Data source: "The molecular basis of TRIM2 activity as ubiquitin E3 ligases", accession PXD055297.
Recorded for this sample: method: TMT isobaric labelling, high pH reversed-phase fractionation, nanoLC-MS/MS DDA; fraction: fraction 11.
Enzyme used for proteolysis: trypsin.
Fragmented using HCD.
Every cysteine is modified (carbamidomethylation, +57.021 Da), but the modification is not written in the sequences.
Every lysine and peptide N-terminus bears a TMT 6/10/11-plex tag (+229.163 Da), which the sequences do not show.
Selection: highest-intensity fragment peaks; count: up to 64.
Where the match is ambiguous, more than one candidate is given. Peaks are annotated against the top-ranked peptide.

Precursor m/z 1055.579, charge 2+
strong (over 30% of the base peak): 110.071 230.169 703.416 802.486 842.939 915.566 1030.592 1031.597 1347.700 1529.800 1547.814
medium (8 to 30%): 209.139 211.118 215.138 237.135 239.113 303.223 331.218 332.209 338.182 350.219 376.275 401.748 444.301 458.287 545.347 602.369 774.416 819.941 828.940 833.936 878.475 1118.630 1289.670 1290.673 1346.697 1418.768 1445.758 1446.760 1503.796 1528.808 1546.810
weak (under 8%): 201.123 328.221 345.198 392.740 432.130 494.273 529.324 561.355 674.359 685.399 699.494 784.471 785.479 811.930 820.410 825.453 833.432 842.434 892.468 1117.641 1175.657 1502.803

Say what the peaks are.
ion	m/z
y2 +PV	215.138
y3 +I	328.221
y17^2+	833.936
b1 +T	331.218
b2 +L	444.301
b3 +T	545.347
b4 +G	602.369
b5 +T	703.416
b6 +V	802.486
b7 +I	915.566
b8 +D	1030.592
b9 +S	1117.641
b11 +GD	1289.670
b12 +G	1346.697
b13 +V	1445.758
b14 +T	1546.810
b15^2+ +H	842.434
y13-18	1290.673
y16-18	1547.814
b5-18	685.399
b6-18	784.471
b14-18	1528.808
b15-18^2+	833.432
a1	303.223
internal TV	201.123
internal HV-28	209.139
internal TH-28	211.118
internal HV	237.135
internal TH	239.113
internal VTH	338.182
internal HVI	350.219
imm(H)	110.071
tag ion	230.169
b8 isotope	1031.597
b13 isotope	1446.760

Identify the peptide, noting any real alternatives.
TLTGTVIDSGDGVTHVIPV
Probability correct: 0.99
Close rivals: -

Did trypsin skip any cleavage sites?
There are none.

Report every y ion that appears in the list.
y2, y3 and y17.

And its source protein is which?
Actin-related protein 3 (ACTR3, P61158, Homo sapiens), residues 162 to 180; the same sequence is also encoded elsewhere (other genes: 1).

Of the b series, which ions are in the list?
b1, b2, b3, b4, b5, b6, b7, b8, b9, b11, b12, b13, b14 and b15.